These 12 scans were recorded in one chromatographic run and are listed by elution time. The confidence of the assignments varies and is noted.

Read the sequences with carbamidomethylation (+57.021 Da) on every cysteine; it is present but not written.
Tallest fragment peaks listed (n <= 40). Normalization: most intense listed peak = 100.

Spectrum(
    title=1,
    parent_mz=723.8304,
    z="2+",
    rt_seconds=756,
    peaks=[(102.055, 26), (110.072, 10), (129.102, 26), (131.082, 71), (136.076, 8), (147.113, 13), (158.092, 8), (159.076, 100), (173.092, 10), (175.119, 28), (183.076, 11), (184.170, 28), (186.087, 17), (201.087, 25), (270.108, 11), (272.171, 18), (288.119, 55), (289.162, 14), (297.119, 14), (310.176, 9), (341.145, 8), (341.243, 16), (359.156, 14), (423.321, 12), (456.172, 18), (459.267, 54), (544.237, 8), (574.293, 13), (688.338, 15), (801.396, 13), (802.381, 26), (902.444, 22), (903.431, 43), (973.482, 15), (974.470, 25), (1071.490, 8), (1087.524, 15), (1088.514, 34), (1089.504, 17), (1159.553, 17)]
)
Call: SAEANATNNN[Deamidated]GLNR
Conf.: 99%
Ions assigned: E immonium at 102.055; a(2) at 131.082; y(1)-17 at 158.092; b(2) at 159.076; internal-AT at 173.092; y(1) at 175.119; internal-AE-18 at 183.076; internal-AN at 186.087; internal-AE at 201.087; b(3)-18 at 270.108; b(3) at 288.119; y(2) at 289.162; b(4)-18 at 341.145; b(4) at 359.156; b(5)-17 at 456.172; y(4) at 459.267; b(6) at 544.237; y(5) at 574.293; y(6) at 688.338; y(7) at 802.381; y(8) at 903.431; y(9) at 974.470; y(10)-17 at 1071.490; y(10) at 1088.514; y(11) at 1159.553

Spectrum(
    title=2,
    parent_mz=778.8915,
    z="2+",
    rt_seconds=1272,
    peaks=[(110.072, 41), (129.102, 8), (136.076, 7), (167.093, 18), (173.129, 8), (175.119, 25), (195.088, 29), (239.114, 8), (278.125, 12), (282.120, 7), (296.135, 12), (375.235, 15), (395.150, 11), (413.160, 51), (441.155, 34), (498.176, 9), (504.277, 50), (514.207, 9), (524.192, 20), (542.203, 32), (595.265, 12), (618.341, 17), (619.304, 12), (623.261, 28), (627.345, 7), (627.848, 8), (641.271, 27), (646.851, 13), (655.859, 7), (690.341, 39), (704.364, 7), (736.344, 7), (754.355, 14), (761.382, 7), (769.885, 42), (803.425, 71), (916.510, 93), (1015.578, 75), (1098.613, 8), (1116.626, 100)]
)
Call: MN[Deamidated]GHTVILADESLR
Conf.: 98%
Ions assigned: H immonium at 110.072; internal-GH-28 at 167.093; y(1) at 175.119; internal-GH at 195.088; internal-HT at 239.114; internal-GHT-18 at 278.125; internal-GHT at 296.135; y(3) at 375.235; a(4) at 413.160; b(4) at 441.155; y(4) at 504.277; a(5) at 514.207; b(5)-18 at 524.192; b(5) at 542.203; y(11)-18^2+ at 618.341; y(5) at 619.304; b(6)-18 at 623.261; y(11)^2+ at 627.345; y(11)^2+ isotope at 627.848; b(6) at 641.271; y(12)-18^2+ at 646.851; y(12)^2+ at 655.859; y(6) at 690.341; y(13)-18^2+ at 704.364; b(7)-18 at 736.344; b(7) at 754.355; p-18^2+ at 769.885; y(7) at 803.425; y(8) at 916.510; y(9) at 1015.578; y(10)-18 at 1098.613; y(10) at 1116.626

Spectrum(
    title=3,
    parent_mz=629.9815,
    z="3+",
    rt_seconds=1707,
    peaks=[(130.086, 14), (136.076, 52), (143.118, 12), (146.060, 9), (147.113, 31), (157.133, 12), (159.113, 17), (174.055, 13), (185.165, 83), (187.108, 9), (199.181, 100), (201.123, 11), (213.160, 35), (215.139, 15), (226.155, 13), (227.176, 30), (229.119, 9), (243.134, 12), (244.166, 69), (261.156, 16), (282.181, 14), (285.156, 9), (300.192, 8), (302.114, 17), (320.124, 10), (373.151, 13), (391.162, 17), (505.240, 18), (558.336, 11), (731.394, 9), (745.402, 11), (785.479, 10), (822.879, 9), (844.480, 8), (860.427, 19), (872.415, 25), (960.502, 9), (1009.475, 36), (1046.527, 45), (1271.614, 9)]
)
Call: LLEW[Trp->Kynurenin]AYVHGSYYGTPK
Conf.: 40%
Ions assigned: y(1)-17 at 130.086; Y immonium at 136.076; y(1) at 147.113; a(2) at 199.181; internal-LE-28 at 215.139; y(2)-18 at 226.155; b(2) at 227.176; internal-LE at 243.134; y(2) at 244.166; internal-EW[Trp->Kynurenin]-18 at 302.114; internal-EW[Trp->Kynurenin] at 320.124; internal-EW[Trp->Kynurenin]A-18 at 373.151; internal-EW[Trp->Kynurenin]A at 391.162; y(9)^2+ at 505.240; y(8) at 872.415; y(9) at 1009.475; y(11) at 1271.614

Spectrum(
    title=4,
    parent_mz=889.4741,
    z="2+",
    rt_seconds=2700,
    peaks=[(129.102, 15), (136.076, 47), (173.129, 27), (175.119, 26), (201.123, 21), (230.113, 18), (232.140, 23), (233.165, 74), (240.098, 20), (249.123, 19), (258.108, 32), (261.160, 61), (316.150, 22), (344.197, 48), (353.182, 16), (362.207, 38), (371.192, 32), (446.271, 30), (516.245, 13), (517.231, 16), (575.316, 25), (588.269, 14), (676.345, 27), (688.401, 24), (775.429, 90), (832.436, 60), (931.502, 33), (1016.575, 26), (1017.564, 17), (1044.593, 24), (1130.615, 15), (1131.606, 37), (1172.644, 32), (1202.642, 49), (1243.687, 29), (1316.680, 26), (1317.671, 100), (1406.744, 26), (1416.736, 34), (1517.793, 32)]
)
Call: QELYAQLVGVVSSPMR via the M+1 peak
Conf.: 99%
Ions assigned: Y immonium at 136.076; y(1) at 175.119; a(2) at 230.113; b(2)-18 at 240.098; b(2) at 258.108; b(3)-18 at 353.182; b(3) at 371.192; b(4)-18 at 516.245; b(4)-17 at 517.231; b(5)-17 at 588.269; y(6) at 676.345; y(8) at 832.436; y(9) at 931.502; y(10) at 1044.593; y(11) at 1172.644; y(12) at 1243.687; y(13) at 1406.744

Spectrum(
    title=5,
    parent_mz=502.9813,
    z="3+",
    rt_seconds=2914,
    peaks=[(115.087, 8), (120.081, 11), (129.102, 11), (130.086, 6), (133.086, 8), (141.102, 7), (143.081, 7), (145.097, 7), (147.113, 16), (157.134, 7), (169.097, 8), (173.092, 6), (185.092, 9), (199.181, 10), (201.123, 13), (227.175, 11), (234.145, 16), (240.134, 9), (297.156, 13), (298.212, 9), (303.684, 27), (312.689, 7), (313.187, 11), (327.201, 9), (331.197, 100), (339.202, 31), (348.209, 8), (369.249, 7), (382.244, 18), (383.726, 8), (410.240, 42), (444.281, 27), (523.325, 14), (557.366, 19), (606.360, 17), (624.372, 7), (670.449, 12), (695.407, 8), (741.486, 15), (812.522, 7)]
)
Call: PAAGLITAAALILPSK
Conf.: 99%
Ions assigned: internal-AA-28 at 115.087; y(1)-18 at 129.102; y(1)-17 at 130.086; a(2) at 141.102; internal-AA at 143.081; internal-TA-28 at 145.097; y(1) at 147.113; b(2) at 169.097; internal-TA at 173.092; internal-PS at 185.092; internal-LI-28 at 199.181; internal-LI at 227.175; y(2) at 234.145; b(3) at 240.134; b(4) at 297.156; internal-ALI at 298.212; y(3)-18 at 313.187; internal-AAAL at 327.201; y(3) at 331.197; internal-AALI at 369.249; a(5) at 382.244; b(5) at 410.240; y(4) at 444.281; b(6) at 523.325; y(5) at 557.366; b(7)-18 at 606.360; b(7) at 624.372; y(6) at 670.449; b(8) at 695.407; y(7) at 741.486; y(8) at 812.522

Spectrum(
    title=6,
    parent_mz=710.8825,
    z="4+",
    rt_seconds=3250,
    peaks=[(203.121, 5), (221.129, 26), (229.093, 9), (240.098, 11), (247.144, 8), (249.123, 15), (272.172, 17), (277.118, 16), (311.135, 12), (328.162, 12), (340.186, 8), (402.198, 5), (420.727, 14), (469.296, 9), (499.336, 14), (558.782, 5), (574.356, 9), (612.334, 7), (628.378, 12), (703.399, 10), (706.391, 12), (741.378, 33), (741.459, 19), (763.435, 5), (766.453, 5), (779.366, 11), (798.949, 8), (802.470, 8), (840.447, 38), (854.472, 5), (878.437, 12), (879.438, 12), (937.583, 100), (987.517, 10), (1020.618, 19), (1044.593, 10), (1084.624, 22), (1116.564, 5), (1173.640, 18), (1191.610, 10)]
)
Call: TGKDPLEVFEQALNNVM[Oxidation]PVLEVKPR via the M+1 peak
Conf.: 95%
Ions assigned: internal-NN at 229.093; internal-VF at 247.144; internal-FE-28 at 249.123; y(2) at 272.172; internal-FE at 277.118; internal-NNV at 328.162; internal-PLE at 340.186; b(4) at 402.198; b(8)^2+ at 420.727; y(8)^2+ at 469.296; y(4) at 499.336; b(10)^2+ at 558.782; b(6) at 612.334; y(5) at 628.378; y(12)^2+ at 706.391; b(7) at 741.378; y(6) at 741.459; b(8) at 840.447; y(8) at 937.583; b(9) at 987.517; y(9)-64 at 1020.618; y(9) at 1084.624; b(10) at 1116.564

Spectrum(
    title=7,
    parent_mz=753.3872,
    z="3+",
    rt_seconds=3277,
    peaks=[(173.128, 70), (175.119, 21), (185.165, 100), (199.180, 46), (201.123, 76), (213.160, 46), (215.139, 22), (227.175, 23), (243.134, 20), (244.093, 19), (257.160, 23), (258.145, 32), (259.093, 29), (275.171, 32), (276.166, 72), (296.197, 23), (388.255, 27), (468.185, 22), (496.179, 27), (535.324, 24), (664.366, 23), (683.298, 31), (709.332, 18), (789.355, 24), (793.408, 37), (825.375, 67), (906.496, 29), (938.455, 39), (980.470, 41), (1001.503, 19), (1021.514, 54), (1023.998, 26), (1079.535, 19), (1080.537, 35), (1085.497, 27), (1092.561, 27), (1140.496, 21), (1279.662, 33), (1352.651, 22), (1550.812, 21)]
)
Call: VLDQDHPLTFADLEQ[Deamidated]FLQK
Conf.: 99%
Ions assigned: a(2) at 185.165; b(2) at 213.160; y(2)-18 at 257.160; y(2)-17 at 258.145; y(2) at 275.171; y(3) at 388.255; internal-DQDH at 496.179; y(4) at 535.324; y(5) at 664.366; y(6) at 793.408; y(7) at 906.496; b(9)-18 at 1001.503; y(8) at 1021.514; y(9) at 1092.561; b(12) at 1352.651; y(13) at 1550.812

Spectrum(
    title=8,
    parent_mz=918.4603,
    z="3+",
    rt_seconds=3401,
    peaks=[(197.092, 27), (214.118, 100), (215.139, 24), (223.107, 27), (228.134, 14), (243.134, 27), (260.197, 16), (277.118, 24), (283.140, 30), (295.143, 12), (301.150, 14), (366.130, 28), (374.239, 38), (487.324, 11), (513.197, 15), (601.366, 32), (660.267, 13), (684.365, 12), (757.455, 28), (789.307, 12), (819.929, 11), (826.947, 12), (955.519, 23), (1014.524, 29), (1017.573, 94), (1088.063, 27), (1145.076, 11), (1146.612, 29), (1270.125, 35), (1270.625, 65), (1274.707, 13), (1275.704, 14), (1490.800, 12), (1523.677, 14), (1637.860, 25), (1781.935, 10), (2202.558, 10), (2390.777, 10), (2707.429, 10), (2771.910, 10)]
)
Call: NVSYDFFELFTDKEPYGVNINLK via the M+1 peak
Conf.: 99%
Ions assigned: b(2)-17 at 197.092; b(2) at 214.118; internal-EL-28 at 215.139; internal-NI at 228.134; internal-EL at 243.134; y(2) at 260.197; internal-FE at 277.118; b(3)-18 at 283.140; internal-FF at 295.143; b(3) at 301.150; internal-SYD at 366.130; y(3) at 374.239; y(4) at 487.324; internal-SYDF at 513.197; y(5) at 601.366; y(7) at 757.455; y(9) at 1017.573; y(19)^2+ at 1145.076; y(10) at 1146.612; y(21)^2+ at 1270.125; y(21)^2+ isotope at 1270.625; y(11) at 1274.707; y(11) isotope at 1275.704; y(14) at 1637.860

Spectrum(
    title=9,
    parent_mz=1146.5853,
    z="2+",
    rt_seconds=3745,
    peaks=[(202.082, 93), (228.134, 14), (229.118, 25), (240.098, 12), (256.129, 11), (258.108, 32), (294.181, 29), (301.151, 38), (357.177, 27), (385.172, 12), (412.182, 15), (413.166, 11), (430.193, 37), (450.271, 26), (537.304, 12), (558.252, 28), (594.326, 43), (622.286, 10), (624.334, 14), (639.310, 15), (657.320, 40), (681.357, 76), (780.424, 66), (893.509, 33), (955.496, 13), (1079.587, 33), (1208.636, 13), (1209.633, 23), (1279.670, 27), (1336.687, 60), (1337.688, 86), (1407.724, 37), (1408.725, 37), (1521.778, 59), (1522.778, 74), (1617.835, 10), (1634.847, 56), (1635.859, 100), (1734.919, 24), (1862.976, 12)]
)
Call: SNVEQVLNAGAEWIVSGSGVFK via the M+1 peak
Conf.: 80%
Close rivals: SNVEQVLN[Deamidated]AGAEWIVSGSGVFK (prob. 5%)
Ions assigned (best match): b(2) at 202.082; internal-QV at 228.134; internal-VE at 229.118; internal-EQ-18 at 240.098; internal-EQ at 258.108; y(2) at 294.181; b(3) at 301.151; internal-VEQ at 357.177; b(4)-18 at 412.182; b(4)-17 at 413.166; b(4) at 430.193; y(4) at 450.271; y(5) at 537.304; b(5) at 558.252; y(6) at 594.326; b(6)-18 at 639.310; b(6) at 657.320; y(7) at 681.357; y(8) at 780.424; y(9) at 893.509; y(10) at 1079.587; y(11) at 1208.636; y(11) isotope at 1209.633; y(12) at 1279.670; y(13) at 1336.687; y(13) isotope at 1337.688; y(14) at 1407.724; y(14) isotope at 1408.725; y(15) at 1521.778; y(15) isotope at 1522.778; y(16)-17 at 1617.835; y(16) at 1634.847; y(16) isotope at 1635.859

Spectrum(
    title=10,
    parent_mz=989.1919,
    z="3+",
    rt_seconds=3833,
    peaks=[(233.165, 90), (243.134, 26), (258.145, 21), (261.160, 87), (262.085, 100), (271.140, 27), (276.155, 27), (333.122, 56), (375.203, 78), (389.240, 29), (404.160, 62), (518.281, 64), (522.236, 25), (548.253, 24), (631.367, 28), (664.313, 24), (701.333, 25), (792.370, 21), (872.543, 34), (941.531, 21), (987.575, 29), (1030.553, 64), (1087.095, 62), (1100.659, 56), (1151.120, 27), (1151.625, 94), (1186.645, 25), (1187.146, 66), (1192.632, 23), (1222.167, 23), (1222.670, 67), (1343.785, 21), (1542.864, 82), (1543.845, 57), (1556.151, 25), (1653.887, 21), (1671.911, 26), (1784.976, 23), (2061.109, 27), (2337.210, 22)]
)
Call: FLNM[Oxidation]AAQISTSLEAEELLDKLLEIEK via the M+1 peak
Conf.: 99%
Ions assigned: a(2) at 233.165; internal-LE at 243.134; y(2)-18 at 258.145; b(2) at 261.160; internal-NM[Oxidation] at 262.085; internal-AAQ at 271.140; y(2) at 276.155; internal-NM[Oxidation]A at 333.122; b(3) at 375.203; y(3) at 389.240; internal-NM[Oxidation]AA at 404.160; y(4) at 518.281; b(4) at 522.236; y(5) at 631.367; b(6) at 664.313; b(7) at 792.370; y(7) at 872.543; y(8) at 987.575; y(18)^2+ at 1030.553; y(19)^2+ at 1087.095; y(9) at 1100.659; y(20)^2+ at 1151.120; y(20)^2+ isotope at 1151.625; y(21)^2+ at 1186.645; y(21)^2+ isotope at 1187.146; y(22)^2+ at 1222.167; y(22)^2+ isotope at 1222.670; y(13) at 1542.864; y(14)-18 at 1653.887; y(14) at 1671.911; y(15) at 1784.976

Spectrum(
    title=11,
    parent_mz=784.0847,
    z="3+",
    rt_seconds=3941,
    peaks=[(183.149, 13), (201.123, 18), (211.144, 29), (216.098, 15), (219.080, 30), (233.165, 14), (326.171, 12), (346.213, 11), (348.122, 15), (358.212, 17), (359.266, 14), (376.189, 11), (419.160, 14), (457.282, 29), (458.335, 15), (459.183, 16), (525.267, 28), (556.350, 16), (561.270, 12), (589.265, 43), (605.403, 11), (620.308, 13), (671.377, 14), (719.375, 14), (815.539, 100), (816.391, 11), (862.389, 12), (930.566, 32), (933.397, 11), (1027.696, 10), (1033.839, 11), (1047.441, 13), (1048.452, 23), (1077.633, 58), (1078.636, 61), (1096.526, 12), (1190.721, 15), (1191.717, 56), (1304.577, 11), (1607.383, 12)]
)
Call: AM[Oxidation]EAGLDPENILFDPLFVVLK via the M+3 peak
Conf.: 98%
Ions assigned: internal-PL-28 at 183.149; internal-PL at 211.144; b(2) at 219.080; internal-LDP at 326.171; internal-FVV at 346.213; b(3) at 348.122; internal-PLF at 358.212; y(3) at 359.266; internal-LFD at 376.189; b(4) at 419.160; internal-PLFV at 457.282; y(4) at 458.335; b(6)-64 at 525.267; internal-PLFVV at 556.350; a(6) at 561.270; b(6) at 589.265; y(5) at 605.403; y(7) at 815.539; y(8) at 930.566; y(9) at 1077.633; y(9) isotope at 1078.636; y(10) at 1190.721; y(10) isotope at 1191.717

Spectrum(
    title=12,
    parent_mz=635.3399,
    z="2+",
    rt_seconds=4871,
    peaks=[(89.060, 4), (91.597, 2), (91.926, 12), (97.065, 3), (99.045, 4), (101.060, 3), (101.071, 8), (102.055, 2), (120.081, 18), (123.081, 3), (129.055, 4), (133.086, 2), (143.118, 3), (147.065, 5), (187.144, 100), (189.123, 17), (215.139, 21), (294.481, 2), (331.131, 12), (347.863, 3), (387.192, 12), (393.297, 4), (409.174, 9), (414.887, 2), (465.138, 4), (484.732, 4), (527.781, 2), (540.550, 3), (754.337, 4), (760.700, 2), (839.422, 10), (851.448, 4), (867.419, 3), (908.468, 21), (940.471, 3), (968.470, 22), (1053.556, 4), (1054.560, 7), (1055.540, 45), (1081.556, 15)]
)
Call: TIFGGILDEILG + a sodium ion in place of a proton (+21.982 Da) (site open)
Conf.: 90%
Ions assigned: E immonium at 102.055; F immonium at 120.081; a(2) at 187.144; y(2) at 189.123; b(2) at 215.139; b(8) at 839.422; y(8) at 851.448; y(9) at 908.468; a(9) at 940.471; b(9) at 968.470; a(10) at 1053.556; y(10) at 1055.540; b(10) at 1081.556

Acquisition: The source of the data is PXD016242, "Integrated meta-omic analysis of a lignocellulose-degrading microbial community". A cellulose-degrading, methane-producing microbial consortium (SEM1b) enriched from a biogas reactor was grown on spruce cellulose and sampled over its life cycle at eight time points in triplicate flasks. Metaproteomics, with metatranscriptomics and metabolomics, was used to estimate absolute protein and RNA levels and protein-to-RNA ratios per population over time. Cells separated from substrate by centrifugation, bead-beating lysis, SDS-PAGE with each lane cut into 16 slices, in-gel trypsin digestion, C18 desalting; nanoLC-MS/MS on Q Exactive, 90 min gradient, data-dependent top-10, label-free quantification. Experimental condition: organism: SEM1b microbial consortium (Ruminiclostridium thermocellum, Coprothermobacter proteolyticus, Methanothermobacter thermautotrophicus and others); material: cells from culture; medium: spruce cellulose medium; time: 13 h. Enzyme used for proteolysis: trypsin. Peptides were fragmented with HCD and the spectra were recorded on Q Exactive.